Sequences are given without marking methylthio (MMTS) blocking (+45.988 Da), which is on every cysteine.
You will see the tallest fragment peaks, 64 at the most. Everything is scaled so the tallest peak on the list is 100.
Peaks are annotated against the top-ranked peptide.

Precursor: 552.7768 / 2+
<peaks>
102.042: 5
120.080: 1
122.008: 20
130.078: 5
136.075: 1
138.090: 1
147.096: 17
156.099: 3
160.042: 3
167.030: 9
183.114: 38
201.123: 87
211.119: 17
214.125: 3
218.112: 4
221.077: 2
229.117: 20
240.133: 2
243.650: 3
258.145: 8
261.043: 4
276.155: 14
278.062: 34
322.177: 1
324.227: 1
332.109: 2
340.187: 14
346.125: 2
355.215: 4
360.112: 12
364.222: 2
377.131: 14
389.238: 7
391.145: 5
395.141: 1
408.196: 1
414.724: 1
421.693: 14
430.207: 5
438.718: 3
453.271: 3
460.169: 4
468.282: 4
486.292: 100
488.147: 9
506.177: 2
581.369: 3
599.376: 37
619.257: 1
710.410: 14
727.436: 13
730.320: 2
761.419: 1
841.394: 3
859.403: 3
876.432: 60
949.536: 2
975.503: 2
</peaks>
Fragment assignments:
- 276.155: y2 +EK
- 389.238: y3 +L
- 486.292: y4 +P
- 243.650: y4++
- 599.376: y5 +L
- 727.436: y6 +Q
- 364.222: y6++
- 876.432: y7 +C
- 438.718: y7++
- 975.503: y8 +V
- 229.117: b2 +EV
- 506.177: b4 +CQ
- 619.257: b5 +L
- 258.145: y2-H2O
- 468.282: y4-H2O
- 581.369: y5-H2O
- 710.410: y6-NH3
- 355.215: y6-H2O++
- 859.403: y7-NH3
- 430.207: y7-NH3++
- 201.123: a2
- 278.062: internal-CQ
- 322.177: internal-PLE-H2O
- 324.227: internal-LPL
- 340.187: internal-PLE
- 377.131: internal-VCQ
- 391.145: internal-CQL
- 453.271: internal-LPLE
Rank 1: EVCQLPLEK
Assignment confidence: 99%
Mods: only the fixed ones
Chemical formula: C47H81N11O15S2
Calculated monoisotopic mass: 1103.5355 Da
Explained intensity: 71%
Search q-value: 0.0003
Protein: Kunitz/Bovine pancreatic trypsin inhibitor domain protein (HPBE_LOCUS19742, A0A3P8CDK5)
Location: 81-89
Protein's organism: Heligmosomoides polygyrus
Order taken from the database: E8-K9

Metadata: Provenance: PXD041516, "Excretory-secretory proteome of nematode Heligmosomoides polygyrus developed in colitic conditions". This one is from Heligmosomoides polygyrus bakeri. The sample: material: excretory-secretory products; time: L4 stage (6 days post infection). Proteolysis was carried out with trypsin. The measurements were made on LTQ Orbitrap Elite.